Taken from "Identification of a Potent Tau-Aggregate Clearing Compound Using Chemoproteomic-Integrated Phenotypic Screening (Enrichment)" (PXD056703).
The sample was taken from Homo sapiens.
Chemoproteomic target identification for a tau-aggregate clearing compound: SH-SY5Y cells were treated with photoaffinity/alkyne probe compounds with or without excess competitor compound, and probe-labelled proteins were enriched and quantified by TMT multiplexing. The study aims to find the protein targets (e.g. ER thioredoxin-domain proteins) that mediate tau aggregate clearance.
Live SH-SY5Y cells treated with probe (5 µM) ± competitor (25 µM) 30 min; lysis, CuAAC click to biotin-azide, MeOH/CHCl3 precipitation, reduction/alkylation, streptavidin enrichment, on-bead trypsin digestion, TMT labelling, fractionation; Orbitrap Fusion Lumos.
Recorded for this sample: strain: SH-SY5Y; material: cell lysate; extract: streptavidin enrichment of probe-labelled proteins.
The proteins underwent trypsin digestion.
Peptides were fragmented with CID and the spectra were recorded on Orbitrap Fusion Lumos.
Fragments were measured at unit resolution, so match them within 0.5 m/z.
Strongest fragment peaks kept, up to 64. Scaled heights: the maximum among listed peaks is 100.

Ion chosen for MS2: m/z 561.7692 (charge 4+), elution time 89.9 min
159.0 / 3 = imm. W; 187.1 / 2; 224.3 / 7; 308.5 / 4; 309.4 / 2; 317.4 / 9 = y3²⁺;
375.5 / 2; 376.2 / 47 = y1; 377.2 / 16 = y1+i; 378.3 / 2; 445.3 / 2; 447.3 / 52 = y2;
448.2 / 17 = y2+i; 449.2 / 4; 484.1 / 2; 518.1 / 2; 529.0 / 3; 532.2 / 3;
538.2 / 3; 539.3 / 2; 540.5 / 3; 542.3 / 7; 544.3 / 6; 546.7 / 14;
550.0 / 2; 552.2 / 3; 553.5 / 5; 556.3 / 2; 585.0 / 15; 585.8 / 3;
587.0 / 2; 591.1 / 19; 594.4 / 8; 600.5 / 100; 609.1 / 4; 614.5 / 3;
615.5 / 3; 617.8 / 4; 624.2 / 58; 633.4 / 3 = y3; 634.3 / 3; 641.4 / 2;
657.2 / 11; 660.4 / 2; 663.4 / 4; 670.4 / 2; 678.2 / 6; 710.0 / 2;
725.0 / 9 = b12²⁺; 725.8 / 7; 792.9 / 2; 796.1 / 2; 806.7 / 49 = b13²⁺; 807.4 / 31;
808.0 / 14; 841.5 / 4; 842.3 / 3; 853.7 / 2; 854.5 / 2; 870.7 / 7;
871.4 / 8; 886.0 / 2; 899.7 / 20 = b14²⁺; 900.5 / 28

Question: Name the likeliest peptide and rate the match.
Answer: YFLHDDRDDGVDYWAK(+229.16)
Probability correct: 0.99

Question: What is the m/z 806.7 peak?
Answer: m/z 806.7 is labelled b13²⁺, which refers to the first 13 residues (YFLHDDRDDGVDY), charge 2+.

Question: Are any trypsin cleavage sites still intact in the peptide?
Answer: Uncut after R7; total 1.

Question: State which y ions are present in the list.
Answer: y1, y2 and y3.